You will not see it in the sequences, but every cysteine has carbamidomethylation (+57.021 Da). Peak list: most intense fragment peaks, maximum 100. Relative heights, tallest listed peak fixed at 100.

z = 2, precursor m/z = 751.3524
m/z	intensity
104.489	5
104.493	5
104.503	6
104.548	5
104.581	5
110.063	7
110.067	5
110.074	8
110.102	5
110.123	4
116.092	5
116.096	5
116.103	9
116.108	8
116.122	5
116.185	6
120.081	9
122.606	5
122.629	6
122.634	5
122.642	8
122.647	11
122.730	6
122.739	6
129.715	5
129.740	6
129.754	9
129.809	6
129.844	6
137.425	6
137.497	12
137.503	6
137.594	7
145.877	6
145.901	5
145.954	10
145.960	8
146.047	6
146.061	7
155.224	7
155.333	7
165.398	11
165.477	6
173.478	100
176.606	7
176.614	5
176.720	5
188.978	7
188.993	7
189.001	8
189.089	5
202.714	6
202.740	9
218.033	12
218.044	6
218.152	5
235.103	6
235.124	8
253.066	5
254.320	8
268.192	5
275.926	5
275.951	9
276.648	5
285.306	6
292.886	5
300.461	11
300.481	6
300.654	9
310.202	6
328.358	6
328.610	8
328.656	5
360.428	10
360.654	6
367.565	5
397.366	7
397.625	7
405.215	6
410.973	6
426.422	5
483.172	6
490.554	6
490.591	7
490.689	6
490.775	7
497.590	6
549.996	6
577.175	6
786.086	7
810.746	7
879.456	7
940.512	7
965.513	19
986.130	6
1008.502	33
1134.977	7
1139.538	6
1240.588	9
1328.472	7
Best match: FNTMEDVEYVVR [very likely]
PTMs: none | Formula: C66H100N16O22S | Calculated mass: 1500.6919 Da | Intensity explained: 8% | Bond coverage: 4 of 11 | Protein match: Cysteine desulfurase (DVU_0664, Q72EB4) | Residues: 356-367 | Taxon: Nitratidesulfovibrio vulgaris | Observed mass: 1500.690 Da | Residues the ladder does not order: F1-N2, D6-R12
Interpreted peaks: 879.46 [y7], 1008.50 [y8], 1139.54 [y9], 1240.59 [y10], 120.08 [imm F]

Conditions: Origin (species): Nitratidesulfovibrio vulgaris str. Hildenborough. Sample conditions: strain: Hildenborough DSM 644; material: whole cell pellet; treatment: no sulfamethoxazole; dose: 0 µM; medium: hydrogen, acetate, sulfate; time: day 31, late stationary phase; extract: tryptic digest of crude extract. The peptides result from digestion with trypsin. Precursors were fragmented using HCD; instrument: Orbitrap Fusion.